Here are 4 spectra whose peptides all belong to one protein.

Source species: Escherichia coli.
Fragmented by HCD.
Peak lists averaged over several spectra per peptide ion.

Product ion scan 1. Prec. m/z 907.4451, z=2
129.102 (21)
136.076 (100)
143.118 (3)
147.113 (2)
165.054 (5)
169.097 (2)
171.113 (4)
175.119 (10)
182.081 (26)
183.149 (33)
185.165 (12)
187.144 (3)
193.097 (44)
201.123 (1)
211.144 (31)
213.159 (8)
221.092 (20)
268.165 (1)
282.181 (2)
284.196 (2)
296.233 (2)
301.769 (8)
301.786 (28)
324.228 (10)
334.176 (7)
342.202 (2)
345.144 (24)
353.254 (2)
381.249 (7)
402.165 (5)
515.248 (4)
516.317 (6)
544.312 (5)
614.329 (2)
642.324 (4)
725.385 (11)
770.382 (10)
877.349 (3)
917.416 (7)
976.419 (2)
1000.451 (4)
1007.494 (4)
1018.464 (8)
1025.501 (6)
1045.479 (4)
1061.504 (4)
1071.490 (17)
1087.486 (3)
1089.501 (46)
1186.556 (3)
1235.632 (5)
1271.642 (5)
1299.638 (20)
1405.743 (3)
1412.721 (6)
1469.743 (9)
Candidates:
1. LVEYHQM[Oxidation]TAPLIGYY | 0.99
What each peak is:
136.076 imm Y
143.118 int. IG-CO
169.097 int. AP
171.113 int. IG
182.081 y1
183.149 int. PL-CO
185.165 a2
193.097 int. GY-CO
211.144 int. PL
213.159 b2
221.092 int. GY
282.181 int. APL
284.196 int. LIG
324.228 int. PLI
334.176 int. IGY
342.202 b3
345.144 y2
381.249 int. PLIG
402.165 y3
515.248 y4
544.312 int. PLIGY
614.329 a5
642.324 b5
725.385 y6
770.382 b6
917.416 b7
1000.451 b8-H2O
1018.464 b8
1025.501 b9-CH4SO
1061.504 a9
1071.490 b9-H2O
1089.501 b9
1186.556 b10
1235.632 b11-CH4SO
1271.642 a11
1299.638 b11
1405.743 b13-CH4SO
1412.721 b12
1469.743 b13

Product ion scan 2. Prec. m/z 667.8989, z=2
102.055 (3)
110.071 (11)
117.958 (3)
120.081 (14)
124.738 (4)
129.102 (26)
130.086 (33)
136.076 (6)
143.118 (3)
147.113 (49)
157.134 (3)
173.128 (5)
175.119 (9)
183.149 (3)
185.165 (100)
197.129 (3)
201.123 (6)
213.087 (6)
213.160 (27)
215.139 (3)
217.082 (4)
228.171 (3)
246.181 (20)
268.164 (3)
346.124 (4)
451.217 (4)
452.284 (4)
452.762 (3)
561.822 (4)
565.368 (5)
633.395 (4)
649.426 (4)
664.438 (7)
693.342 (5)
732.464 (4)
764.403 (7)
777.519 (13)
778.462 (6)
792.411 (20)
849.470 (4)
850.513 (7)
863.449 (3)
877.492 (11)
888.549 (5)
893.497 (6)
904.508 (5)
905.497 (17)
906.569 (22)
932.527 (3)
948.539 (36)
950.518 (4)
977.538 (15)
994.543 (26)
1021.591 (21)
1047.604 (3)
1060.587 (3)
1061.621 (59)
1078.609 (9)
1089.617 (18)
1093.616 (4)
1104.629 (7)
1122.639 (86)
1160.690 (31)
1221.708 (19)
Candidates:
1. LVTDELVIALVK plus a sodium ion in place of a proton (+21.982 Da), site not determined | 0.99
What each peak is:
102.055 imm E
129.102 y1-H2O
130.086 y1-NH3
147.113 y1
173.128 int. VT-CO
185.165 a2
201.123 int. VT
213.160 b2
228.171 y2-H2O
246.181 y2
451.217 b4
561.822 y10 2+
693.342 b6
792.411 b7
877.492 a8
905.497 b8
1021.591 y9
1061.621 a10
1089.617 b10
1104.629 y10-H2O
1122.639 y10
1221.708 y11

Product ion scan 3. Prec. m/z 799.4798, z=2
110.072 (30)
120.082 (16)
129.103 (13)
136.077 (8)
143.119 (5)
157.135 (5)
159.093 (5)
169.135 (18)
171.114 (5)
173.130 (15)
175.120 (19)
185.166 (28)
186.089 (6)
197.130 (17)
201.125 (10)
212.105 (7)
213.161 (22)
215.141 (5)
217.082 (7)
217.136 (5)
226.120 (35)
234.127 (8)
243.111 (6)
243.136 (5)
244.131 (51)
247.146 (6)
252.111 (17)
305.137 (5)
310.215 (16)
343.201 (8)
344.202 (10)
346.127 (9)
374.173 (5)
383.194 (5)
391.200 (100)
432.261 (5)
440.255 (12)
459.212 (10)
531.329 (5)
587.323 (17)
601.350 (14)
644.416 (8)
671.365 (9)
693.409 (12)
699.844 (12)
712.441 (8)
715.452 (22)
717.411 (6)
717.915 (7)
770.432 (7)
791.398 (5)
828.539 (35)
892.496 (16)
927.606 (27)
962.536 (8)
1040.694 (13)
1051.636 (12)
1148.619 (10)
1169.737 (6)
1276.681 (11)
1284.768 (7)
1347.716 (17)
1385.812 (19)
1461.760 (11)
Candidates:
1. LVTDELVIALVKER | 0.99
What each peak is:
175.120 y1
185.166 a2
213.161 b2
346.127 int. TDE
432.261 y3
459.212 int. TDEL
531.329 y4
644.416 y5
671.365 b6
693.409 y12 2+
715.452 y6
770.432 b7
828.539 y7
927.606 y8
1040.694 y9
1169.737 y10
1284.768 y11
1385.812 y12

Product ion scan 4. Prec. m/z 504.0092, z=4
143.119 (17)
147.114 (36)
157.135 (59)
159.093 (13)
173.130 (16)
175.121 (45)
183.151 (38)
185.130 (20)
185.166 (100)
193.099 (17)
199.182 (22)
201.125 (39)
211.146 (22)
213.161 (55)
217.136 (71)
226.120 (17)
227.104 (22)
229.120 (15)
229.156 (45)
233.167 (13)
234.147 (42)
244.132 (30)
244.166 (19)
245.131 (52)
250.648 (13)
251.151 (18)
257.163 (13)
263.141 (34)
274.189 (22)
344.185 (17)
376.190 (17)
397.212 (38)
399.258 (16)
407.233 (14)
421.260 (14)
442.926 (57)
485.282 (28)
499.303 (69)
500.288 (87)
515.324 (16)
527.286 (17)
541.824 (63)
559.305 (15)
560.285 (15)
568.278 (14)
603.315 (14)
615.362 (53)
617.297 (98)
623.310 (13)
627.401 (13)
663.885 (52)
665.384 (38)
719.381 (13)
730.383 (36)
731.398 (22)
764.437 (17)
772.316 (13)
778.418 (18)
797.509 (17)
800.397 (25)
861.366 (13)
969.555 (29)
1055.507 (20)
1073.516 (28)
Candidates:
1. LVEYHQMTAPLIGYYSK | 0.99
What each peak is:
147.114 y1
185.166 a2
213.161 b2
234.147 y2
397.212 y3
617.297 y5
730.383 y6
731.398 y6 M+1
800.397 b14-NH3 2+
1055.507 b9-H2O
1073.516 b9

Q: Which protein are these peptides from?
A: Adenylate kinase (adk, P69441).

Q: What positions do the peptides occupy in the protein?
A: LVTDELVIALVK (58-69), LVTDELVIALVKER (58-71), LVEYHQMTAPLIGYY (168-182), LVEYHQMTAPLIGYYSK (168-184).

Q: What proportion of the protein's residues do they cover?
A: Covered: 31 of 214 residues = 14%.